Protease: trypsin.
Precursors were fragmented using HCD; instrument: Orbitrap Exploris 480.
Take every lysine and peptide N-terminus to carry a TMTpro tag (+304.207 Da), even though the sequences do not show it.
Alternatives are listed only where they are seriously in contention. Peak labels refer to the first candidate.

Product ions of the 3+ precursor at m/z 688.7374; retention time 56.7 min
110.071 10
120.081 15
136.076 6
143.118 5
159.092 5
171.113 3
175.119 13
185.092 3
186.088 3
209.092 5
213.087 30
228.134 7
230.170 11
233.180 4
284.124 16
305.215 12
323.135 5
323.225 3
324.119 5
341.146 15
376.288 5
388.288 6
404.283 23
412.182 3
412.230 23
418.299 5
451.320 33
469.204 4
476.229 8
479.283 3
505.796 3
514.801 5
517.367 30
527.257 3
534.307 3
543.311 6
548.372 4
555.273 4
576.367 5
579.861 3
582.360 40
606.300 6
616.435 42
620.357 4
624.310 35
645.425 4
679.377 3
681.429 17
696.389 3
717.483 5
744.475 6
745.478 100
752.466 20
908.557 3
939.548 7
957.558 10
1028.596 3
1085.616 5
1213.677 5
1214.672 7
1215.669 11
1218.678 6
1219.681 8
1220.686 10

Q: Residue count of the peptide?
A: It contains 15 residues.

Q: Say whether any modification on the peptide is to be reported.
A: None to report.

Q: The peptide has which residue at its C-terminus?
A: Lysine, written K.

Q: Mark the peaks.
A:
mz,ion
143.118,VA-CO internal
171.113,VA internal
185.092,PD-CO internal
186.088,GAG internal
213.087,PD internal
228.134,AGV internal
284.124,PDA internal
305.215,whole tag
341.146,PDAG internal
376.288,a1
404.283,b1
412.182,PDAGA internal
451.320,y1
469.204,PDAGAG internal
517.367,b2
582.360,y2
616.435,b3
681.429,y3
717.483,a4
745.478,b4
752.466,y4
908.557,y6
939.548,b6-H2O
957.558,b6
1028.596,b7
1085.616,b8
1213.677,b10
1214.672,b10 isotope

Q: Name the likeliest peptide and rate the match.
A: VLVEPDAGAGVAVMK - almost certain, 99%

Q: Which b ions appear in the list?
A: b1, b2, b3, b4, b6, b7, b8 and b10.